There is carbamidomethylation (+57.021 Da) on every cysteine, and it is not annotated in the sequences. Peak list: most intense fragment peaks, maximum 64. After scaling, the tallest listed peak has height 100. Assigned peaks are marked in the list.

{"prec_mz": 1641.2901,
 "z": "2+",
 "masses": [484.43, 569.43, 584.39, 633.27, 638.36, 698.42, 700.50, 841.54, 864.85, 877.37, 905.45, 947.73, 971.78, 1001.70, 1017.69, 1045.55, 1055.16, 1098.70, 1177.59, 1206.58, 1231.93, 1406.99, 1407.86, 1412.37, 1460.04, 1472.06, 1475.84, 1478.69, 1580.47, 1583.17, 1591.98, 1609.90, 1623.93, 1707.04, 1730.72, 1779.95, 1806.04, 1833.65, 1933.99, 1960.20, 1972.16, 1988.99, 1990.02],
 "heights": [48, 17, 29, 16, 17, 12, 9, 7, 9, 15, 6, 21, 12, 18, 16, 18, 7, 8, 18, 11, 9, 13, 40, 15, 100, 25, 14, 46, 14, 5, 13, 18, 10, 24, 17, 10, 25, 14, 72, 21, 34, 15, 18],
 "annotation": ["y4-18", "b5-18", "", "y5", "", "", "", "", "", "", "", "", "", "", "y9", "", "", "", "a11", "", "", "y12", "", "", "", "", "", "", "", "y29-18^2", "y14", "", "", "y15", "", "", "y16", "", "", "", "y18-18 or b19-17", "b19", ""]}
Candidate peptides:
1) VFQIVDEDGSDSAIVDNALEFLSLAMEPEK (90%)
Mods: none
Monoisotopic mass: 3280.5697 Da
Matched intensity: 28%
Bond coverage: 7 of 29
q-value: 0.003
Protein match: Glutamate synthase, large subunit (gltB, A0A0H3KEH4)
Organism: Staphylococcus aureus
Neutral mass: 3280.566 Da
Order taken from the database: V1-I14, N17-A18, E20-F21, L22-A25, M26-K30

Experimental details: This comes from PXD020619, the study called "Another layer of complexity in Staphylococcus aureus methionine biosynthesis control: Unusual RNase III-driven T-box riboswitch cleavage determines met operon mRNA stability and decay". The sample was obtained from Staphylococcus aureus subsp. aureus str. Newman. Sample details: strain: Newman; material: cells; medium: chemically defined medium without methionine; treatment: methionine addition after methionine deprivation; dose: 10 mM methionine. Digested with trypsin. Expect fragment mass errors of up to 0.5 m/z.